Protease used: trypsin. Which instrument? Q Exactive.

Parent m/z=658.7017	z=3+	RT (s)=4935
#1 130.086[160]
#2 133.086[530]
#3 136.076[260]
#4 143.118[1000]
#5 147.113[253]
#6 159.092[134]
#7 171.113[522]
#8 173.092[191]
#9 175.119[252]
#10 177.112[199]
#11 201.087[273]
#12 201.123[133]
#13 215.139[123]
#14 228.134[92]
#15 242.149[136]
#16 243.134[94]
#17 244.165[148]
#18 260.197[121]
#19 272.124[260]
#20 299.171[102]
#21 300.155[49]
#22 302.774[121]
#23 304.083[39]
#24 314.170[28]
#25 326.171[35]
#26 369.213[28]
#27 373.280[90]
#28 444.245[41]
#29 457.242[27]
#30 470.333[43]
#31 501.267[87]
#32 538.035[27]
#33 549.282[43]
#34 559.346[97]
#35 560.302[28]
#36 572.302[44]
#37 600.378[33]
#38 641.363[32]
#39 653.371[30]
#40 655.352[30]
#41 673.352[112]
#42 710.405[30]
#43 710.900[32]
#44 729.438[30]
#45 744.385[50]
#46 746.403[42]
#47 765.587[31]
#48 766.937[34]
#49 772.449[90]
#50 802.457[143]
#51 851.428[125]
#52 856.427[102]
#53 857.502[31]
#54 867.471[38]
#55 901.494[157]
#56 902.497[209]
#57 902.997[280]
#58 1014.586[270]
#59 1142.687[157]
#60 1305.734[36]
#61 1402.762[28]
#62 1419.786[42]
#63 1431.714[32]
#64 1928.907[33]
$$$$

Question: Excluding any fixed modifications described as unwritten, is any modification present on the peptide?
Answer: No, there is none to report.

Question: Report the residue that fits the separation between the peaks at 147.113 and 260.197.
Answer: The peaks are 113.084 apart, matching leucine or isoleucine (L/I) with residue mass 113.084.

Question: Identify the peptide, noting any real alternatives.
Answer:
1. AVAEALNYKLENVADLLK: 0.99

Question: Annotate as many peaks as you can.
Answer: [(143.118, "a2+"), (171.113, "b2+"), (902.997, "y16++ 13C"), (201.087, "int. AE"), (1014.586, "y9+"), (136.076, "imm(Y)"), (272.124, "int. AEA"), (147.113, "y1+"), (902.497, "y16++"), (173.092, "int. AE-CO"), (130.086, "y1-NH3+"), (1142.687, "y10+"), (901.494, "y8+"), (802.457, "y14++"), (242.149, "b3+"), (215.139, "int. LE-CO"), (260.197, "y2+"), (299.171, "int. ALN"), (559.346, "y5+"), (243.134, "int. LE"), (228.134, "int. LN"), (373.280, "y3+"), (772.449, "y7+"), (300.155, "int. VAE"), (1419.786, "y12+"), (1305.734, "y11+"), (766.937, "y13++"), (710.900, "y12++ 13C"), (653.371, "y11++"), (710.405, "y12++"), (1402.762, "y12-NH3+"), (314.170, "int. EAL")]

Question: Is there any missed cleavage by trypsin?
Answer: 1, located after K9.

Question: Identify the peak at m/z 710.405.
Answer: m/z 710.405 is due to y12++, that is, the last 12 residues (NYKLENVADLLK), charge 2+.